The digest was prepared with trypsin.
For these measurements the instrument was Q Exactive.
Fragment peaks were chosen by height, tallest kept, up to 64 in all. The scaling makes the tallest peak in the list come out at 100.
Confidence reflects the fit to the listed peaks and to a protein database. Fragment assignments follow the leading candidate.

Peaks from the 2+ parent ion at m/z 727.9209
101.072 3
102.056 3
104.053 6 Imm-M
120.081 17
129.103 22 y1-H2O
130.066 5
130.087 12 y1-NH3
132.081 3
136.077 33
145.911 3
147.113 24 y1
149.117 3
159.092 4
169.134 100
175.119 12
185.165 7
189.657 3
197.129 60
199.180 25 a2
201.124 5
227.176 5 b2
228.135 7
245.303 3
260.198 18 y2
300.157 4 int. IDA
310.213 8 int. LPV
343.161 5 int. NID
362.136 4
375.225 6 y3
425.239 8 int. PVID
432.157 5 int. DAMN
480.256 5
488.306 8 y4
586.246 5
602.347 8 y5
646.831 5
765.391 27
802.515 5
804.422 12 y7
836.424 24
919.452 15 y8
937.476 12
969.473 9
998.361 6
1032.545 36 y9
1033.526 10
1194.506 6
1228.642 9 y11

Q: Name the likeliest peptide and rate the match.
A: ILPVIDAMNIDLK (high, 99%)

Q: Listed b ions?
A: b2.

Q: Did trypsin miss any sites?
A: No site was missed.